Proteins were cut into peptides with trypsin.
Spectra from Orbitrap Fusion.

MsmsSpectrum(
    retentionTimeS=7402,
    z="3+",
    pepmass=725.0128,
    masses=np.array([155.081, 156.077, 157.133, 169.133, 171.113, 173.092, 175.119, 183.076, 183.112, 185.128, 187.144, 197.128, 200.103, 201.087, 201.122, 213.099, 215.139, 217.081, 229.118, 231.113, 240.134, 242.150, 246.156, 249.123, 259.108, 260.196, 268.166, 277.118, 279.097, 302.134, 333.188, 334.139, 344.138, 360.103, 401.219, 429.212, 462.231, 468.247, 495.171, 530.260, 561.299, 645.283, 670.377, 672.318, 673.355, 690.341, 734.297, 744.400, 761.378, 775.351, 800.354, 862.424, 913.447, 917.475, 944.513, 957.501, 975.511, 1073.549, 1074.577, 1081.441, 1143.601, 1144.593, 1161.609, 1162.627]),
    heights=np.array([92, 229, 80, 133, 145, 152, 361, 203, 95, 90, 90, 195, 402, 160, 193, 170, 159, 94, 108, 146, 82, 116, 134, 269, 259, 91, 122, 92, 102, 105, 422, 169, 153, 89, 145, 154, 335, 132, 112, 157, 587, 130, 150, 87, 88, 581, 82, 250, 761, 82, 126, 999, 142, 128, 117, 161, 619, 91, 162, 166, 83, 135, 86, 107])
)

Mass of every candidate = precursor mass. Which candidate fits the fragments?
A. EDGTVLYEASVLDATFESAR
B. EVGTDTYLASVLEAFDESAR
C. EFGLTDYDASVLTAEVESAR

C, i.e. EFGLTDYDASVLTAEVESAR.

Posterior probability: 0.99
Peak assignments: 175.119 is y1+, 246.156 is y2+, 333.188 is y3+, 462.231 is y4+, 561.299 is y5+, 690.341 is y6+, 761.378 is y7+, 862.424 is y8+, 975.511 is y9+, 1074.577 is y10+, 1161.609 is y11+, 277.118 is b2+, 334.139 is b3+, 957.501 is y9-H2O+, 1143.601 is y11-H2O+, 1144.593 is y11-NH3+, 259.108 is b2-H2O+, 429.212 is b4-H2O+, 530.260 is b5-H2O+, 645.283 is b6-H2O+, 1081.441 is b10-H2O+, 249.123 is a2+, 155.081 is internal TA-H2O, 171.113 is internal GL, 173.092 is internal TA, 183.076 is internal AE-H2O, 187.144 is internal LT-CO, 197.128 is internal LT-H2O, 201.087 is internal AE, 201.122 is internal EV-CO, 215.139 is internal LT, 217.081 is internal TD, 229.118 is internal EV, 279.097 is internal DY, 302.134 is internal TAE, 495.171 is internal TDYD